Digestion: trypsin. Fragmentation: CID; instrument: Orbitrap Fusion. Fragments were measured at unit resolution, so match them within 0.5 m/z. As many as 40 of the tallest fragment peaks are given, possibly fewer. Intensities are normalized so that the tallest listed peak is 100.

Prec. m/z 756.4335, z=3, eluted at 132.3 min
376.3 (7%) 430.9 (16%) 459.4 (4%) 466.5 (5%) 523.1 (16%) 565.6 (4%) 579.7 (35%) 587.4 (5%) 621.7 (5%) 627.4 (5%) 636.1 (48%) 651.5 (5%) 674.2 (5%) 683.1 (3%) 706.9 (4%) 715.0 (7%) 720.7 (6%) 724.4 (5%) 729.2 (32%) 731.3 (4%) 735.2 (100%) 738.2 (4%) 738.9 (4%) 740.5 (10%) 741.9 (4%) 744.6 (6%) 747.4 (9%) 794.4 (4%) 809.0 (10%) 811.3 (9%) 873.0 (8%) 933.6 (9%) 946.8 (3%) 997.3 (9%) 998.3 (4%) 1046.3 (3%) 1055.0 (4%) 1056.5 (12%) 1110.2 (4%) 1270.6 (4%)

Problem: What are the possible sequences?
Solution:
1. (+229.16)-SAK(+229.16)DALLLWC(+57.02)QM(+15.99)K(+229.16): 0.99

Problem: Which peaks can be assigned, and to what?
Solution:
ion	m/z
y1	376.3
b4^2	430.9
b5^2	466.5
y2 or b6^2	523.1
b7^2	579.7
b8^2	636.1
b9^2	729.2
y4-17	794.4
b10^2	809.0
y4	811.3
b11^2	873.0
y5	997.3
y5 iso1	998.3
b8	1270.6

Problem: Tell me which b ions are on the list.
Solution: b4, b5, b7, b8, b9, b10 and b11.

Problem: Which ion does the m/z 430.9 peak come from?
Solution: The identity of the m/z 430.9 peak is b4^2: the first 4 residues (SAKD), charge 2+.

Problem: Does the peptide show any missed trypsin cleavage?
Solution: Yes, 1: after K3.